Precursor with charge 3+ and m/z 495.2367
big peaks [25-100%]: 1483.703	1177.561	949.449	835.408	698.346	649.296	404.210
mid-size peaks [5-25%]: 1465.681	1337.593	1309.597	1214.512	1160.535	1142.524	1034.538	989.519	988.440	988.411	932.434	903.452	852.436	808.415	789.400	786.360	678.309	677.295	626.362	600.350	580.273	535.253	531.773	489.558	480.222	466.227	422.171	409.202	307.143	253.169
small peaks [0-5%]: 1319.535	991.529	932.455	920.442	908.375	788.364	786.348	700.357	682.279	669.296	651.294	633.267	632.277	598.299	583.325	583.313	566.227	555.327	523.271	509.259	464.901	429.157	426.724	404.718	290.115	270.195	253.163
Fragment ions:
307.143: y2
422.171: y3
535.253: y4
649.296: y5
786.360: y6
988.411: y8
1214.512: y10
270.195: b2
583.325: b5
698.346: b6
835.408: b7
949.449: b8
531.773: b9++
1177.561: b10
1337.593: b11
669.296: b11++
290.115: y2-NH3
632.277: y5-NH3
677.295: y11-NH3++
253.169: b2-NH3
409.202: b7-H2O++
932.434: b8-NH3
466.227: b8-H2O++
1160.535: b10-NH3
580.273: b10-H2O++
555.327: a5
1309.597: a11
489.558: parent-NH3+++
1483.703: parent
480.222: int. DHNI
Call: LRPESDHNIDC(+57.02)K
Match probability: 99%
Modified residues: carbamidomethylation on C11; Elemental formula: C60H98N20O22S; Calculated mass: 1482.6885 Da; Precursor mass error: -0.2 ppm; Bonds covered: 9 of 11; Observed mass: 1482.688 Da; Order not fixed by the main ion series: L1-R2, P3-E4

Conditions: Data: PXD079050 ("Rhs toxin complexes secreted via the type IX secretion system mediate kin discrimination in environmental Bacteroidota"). The sample is from Chryseobacterium nematophagum. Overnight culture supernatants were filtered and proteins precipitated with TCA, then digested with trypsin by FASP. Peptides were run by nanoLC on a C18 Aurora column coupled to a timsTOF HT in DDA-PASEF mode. Recorded for this sample: material: culture supernatant (secreted proteins); time: overnight culture; extract: TCA precipitation. Proteins were subjected to digestion with trypsin. Run on timsTOF HT.